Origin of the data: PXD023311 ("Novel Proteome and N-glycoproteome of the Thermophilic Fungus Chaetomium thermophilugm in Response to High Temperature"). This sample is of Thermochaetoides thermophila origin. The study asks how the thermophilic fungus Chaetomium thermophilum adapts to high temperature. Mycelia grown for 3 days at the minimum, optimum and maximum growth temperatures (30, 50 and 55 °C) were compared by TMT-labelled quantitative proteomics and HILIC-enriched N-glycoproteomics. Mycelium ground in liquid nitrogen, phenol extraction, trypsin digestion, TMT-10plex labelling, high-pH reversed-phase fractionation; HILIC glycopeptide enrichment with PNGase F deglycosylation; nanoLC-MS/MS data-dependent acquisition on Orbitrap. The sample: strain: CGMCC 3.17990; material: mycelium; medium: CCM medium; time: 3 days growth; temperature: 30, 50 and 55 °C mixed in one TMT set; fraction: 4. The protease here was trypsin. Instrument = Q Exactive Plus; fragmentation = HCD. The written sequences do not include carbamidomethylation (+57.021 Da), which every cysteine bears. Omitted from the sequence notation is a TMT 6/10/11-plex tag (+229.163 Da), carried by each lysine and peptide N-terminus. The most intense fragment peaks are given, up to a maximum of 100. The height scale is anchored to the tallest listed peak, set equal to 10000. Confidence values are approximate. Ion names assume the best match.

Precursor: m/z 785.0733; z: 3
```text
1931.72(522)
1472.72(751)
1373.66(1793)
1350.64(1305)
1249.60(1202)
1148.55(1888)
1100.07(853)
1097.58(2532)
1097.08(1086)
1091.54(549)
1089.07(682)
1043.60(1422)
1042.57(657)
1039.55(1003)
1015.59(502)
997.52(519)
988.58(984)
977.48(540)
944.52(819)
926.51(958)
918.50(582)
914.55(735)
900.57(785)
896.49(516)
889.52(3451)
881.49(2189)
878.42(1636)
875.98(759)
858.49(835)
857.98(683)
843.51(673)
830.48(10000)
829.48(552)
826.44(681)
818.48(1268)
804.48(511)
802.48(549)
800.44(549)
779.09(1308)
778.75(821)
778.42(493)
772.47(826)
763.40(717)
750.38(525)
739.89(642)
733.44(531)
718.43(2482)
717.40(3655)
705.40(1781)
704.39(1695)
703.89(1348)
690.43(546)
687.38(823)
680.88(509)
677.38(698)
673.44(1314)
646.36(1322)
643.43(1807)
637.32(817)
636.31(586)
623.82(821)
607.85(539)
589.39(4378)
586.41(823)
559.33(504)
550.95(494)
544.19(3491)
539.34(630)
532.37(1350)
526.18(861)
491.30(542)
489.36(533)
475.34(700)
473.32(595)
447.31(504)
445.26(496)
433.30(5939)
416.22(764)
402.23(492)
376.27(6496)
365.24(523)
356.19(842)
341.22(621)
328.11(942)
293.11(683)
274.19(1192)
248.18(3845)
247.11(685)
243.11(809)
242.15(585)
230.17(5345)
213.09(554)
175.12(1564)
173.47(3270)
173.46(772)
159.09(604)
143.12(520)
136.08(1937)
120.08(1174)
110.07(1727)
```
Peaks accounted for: 136.08 (immonium Y); 230.17 (cleaved tag); 328.11 (internal PN[+0.9840]D); 376.27 (y1); 433.30 (y2); 532.37 (y3); 544.19 (internal PN[+0.9840]DTD); 559.33 (b3); 589.39 (y4); 646.36 (b4); 717.40 (b5); 718.43 (y5); 802.48 (a6); 830.48 (b6); 881.49 (y6); 1042.57 (b8); 1373.66 (b11); 1472.72 (b12)
ID: SEISALPN[+0.9840]DTDVYEGVGK 95%
Share of listed intensity explained: 41%
Backbone bonds with an ion: 12 of 17
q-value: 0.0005
Protein: Uncharacterized protein (CTHT_0003040, G0RZI1)
Residues: 322-339
Species: Chaetomium thermophilum
Neutral mass: 2352.198 Da